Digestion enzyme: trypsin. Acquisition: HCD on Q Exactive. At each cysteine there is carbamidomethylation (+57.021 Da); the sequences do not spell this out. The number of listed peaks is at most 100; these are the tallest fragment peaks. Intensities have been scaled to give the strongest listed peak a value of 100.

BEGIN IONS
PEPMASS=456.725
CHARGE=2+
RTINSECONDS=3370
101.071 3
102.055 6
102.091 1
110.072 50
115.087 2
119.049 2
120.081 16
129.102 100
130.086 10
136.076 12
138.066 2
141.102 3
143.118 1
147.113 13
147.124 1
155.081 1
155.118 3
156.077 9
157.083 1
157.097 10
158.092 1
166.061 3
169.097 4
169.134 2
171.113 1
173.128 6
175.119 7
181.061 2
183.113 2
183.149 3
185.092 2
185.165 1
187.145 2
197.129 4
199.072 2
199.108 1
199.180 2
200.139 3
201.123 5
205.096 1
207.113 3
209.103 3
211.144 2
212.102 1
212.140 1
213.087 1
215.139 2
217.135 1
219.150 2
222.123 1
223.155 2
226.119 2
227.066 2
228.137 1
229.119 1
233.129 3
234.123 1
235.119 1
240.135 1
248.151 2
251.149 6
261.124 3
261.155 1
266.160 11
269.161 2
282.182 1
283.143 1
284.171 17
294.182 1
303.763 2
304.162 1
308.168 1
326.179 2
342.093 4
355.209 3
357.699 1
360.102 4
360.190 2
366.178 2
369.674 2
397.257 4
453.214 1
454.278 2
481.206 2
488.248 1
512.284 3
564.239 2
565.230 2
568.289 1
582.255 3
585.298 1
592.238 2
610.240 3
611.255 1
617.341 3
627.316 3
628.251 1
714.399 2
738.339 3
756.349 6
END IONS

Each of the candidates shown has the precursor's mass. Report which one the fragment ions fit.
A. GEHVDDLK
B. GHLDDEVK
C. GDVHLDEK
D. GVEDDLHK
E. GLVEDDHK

Answer: D

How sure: firm, 99%
Matched peaks: 102.055: immonium E, 110.072: immonium H, 129.102: a2, 130.086: y1-NH3, 147.113: y1, 157.097: b2, 201.123: internal-VE-CO, 223.155: internal-LH-CO, 229.119: internal-VE, 251.149: internal-LH, 266.160: y2-H2O, 284.171: y2, 342.093: internal-EDD-H2O, 360.102: internal-EDD, 366.178: internal-DLH, 369.674: y6-H2O++, 397.257: y3, 481.206: internal-DDLH, 512.284: y4, 611.255: b6-H2O, 627.316: y5, 738.339: y6-H2O, 756.349: y6